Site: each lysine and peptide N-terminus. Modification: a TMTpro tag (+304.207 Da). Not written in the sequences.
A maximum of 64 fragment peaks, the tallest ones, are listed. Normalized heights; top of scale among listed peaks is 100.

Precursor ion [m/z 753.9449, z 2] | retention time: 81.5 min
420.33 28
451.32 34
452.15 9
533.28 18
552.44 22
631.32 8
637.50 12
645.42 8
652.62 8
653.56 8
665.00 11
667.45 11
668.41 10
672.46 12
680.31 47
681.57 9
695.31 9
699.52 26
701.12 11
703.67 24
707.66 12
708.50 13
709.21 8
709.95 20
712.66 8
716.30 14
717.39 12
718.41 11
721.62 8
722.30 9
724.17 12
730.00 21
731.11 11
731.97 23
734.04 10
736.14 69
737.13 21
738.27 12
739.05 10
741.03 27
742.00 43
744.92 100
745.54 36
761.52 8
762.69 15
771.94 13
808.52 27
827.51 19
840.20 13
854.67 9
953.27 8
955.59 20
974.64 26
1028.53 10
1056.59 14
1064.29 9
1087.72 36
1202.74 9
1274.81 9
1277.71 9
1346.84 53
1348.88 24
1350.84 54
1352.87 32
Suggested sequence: DLFQFTK
Conf.: 98%
Mods: only the fixed ones | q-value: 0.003 | Protein: Synapsin (Syn, Q24546) | Residues: 275-281 | Taxon: Drosophila melanogaster
Fragment annotation: y1 +K 451.32, y2 +T 552.44, y3 +F 699.52, y4 +Q 827.51, y5 +F 974.64, y6 +L 1087.72, b1 +D 420.33, b2 +L 533.28, b3 +F 680.31, b4 +Q 808.52, b5 +F 955.59, b6 +T 1056.59, prec-H2O^2+ 744.92, y1 M+1 452.15

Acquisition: The biological source of the sample is Drosophila melanogaster. The sample: material: larval brain; extract: streptavidin pull-down of biotinylated proteins. Digestion protease: trypsin. The peptide ions were fragmented by CID; the mass spectrometer was Orbitrap Fusion Lumos. The fragment scans are low resolution (about ±0.5 m/z).